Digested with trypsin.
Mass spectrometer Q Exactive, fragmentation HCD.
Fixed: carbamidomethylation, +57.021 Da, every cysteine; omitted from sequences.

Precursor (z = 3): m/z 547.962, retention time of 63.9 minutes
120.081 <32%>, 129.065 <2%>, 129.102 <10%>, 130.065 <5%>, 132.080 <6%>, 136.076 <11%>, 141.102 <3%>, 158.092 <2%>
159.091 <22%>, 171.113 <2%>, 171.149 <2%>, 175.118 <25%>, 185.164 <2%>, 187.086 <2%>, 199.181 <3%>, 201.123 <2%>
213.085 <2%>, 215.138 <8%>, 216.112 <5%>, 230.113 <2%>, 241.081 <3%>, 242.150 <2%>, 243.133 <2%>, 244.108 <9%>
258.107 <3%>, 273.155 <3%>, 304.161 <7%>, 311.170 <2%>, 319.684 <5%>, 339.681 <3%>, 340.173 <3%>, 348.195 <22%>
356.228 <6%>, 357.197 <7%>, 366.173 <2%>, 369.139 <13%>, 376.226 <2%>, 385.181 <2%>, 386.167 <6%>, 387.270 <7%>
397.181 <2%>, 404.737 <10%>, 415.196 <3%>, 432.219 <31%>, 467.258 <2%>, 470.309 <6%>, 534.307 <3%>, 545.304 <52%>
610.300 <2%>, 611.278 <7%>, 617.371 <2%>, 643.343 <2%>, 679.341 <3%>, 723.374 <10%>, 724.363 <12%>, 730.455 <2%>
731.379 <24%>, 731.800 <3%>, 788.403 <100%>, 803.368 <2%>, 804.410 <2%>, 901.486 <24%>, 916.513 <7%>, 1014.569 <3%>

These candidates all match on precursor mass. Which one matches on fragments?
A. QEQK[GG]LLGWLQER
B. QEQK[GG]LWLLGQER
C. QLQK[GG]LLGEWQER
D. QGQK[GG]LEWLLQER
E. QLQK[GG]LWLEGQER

Option A, QEQK[GG]LLGWLQER.

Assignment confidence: 0.99
Peak annotations: 158.092 [y1-NH3]; 159.091 [immonium W]; 171.113 [int. LG]; 175.118 [y1]; 216.112 [int. GW-CO]; 230.113 [a2]; 241.081 [b2-NH3]; 242.150 [int. LQ]; 244.108 [int. GW]; 258.107 [b2]; 273.155 [y4 2+]; 304.161 [y2]; 356.228 [int. K[GG]L]; 369.139 [b3-NH3]; 386.167 [b3]; 415.196 [y3-NH3]; 432.219 [y3]; 545.304 [y4]; 611.278 [b4-NH3]; 723.374 [b5-H2O]; 724.363 [b5-NH3]; 731.379 [y5]; 788.403 [y6]; 901.486 [y7]; 1014.569 [y8]